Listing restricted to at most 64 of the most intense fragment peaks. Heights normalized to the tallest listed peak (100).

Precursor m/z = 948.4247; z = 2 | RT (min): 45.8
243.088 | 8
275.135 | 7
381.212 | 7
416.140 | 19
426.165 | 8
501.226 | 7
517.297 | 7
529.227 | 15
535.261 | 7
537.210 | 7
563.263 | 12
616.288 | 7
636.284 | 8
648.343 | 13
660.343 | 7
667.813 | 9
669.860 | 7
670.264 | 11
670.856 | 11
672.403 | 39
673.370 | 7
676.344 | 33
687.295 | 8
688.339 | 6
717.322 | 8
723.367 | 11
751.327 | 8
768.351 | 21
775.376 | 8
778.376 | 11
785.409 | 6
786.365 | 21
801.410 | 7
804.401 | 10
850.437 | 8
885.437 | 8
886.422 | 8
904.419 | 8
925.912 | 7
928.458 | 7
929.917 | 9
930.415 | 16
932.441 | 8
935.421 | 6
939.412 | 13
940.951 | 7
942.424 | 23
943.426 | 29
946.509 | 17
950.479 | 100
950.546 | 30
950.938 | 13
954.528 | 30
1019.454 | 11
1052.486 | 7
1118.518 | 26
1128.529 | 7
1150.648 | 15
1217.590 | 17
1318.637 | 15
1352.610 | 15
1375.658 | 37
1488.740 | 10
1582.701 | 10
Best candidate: GQQETAEDQWVNEFSK
Estimated confidence: 90%
Modified residues: none
Monoisotopic mass: 1894.8333 Da
Intensity explained: 8%
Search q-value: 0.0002
Precursor neutral mass: 1894.835 Da
Order not shown by the fragments: G1-Q3, E4-T5, A6-W10, V11-E13, F14-K16
Assignments: 381.212 = y3, 426.165 = b4-NH3, 667.813 = y11-H2O 2+, 723.367 = y6, 939.412 = p-H2O 2+, 1352.610 = y11, 1582.701 = y13

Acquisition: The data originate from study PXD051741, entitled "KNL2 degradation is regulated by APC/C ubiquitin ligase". In terms of species, the sample is from Arabidopsis thaliana. Proteolysis was carried out with trypsin. Measurements were performed with maXis as the instrument.